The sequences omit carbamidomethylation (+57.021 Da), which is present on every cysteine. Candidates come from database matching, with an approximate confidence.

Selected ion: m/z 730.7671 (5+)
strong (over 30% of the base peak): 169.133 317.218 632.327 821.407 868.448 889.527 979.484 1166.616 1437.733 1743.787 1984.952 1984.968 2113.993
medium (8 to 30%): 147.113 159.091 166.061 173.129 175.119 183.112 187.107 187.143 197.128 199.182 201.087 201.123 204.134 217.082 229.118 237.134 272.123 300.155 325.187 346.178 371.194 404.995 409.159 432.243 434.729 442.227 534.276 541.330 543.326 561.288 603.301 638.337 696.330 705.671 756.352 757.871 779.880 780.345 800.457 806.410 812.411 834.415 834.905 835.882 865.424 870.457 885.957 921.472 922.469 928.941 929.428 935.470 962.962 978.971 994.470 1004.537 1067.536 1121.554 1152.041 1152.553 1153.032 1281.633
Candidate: KLDALTTGFGFPVGAATLADEVGVDVAQHVAEDLGK and a calcium ion in place of two protons (+37.947 Da), position not fixed by the fragments (40%)
Measured neutral mass: 3648.799 Da
Assignments:
- 147.113: y1
- 204.134: y2
- 317.218: y3
- 432.243: y4
- 561.288: y5
- 632.327: y6
- 868.448: y8
- 434.729: y8^2
- 1067.536: y10
- 534.276: y10^2
- 1166.616: y11
- 1281.633: y12
- 1437.733: y14
- 1152.041: y23^2
- 541.330: b5
- 800.457: b8
- 1004.537: b10
- 1984.968: b20
- 2113.993: b21
- 187.107: y2-NH3
- 979.484: y9-NH3
- 169.133: internal-PV-CO
- 197.128: internal-PV
- 201.087: internal-AE
- 201.123: internal-LD-CO
- 229.118: internal-LD
- 237.134: internal-HV
- 272.123: internal-GVD
- 300.155: internal-LDA
- 325.187: internal-PVGA
- 371.194: internal-VGVD
- 1152.553: y23^2 iso1

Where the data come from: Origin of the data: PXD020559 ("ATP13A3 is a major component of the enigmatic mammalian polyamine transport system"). Sample source (organism): Cricetulus griseus. Sample details: strain: CHO cells; material: cells; extract: membrane fraction. The proteins were cleaved with trypsin. Analysis was carried out on Q Exactive HF. Fragment peaks have been charge-reduced to 1+ wherever their charge could be determined.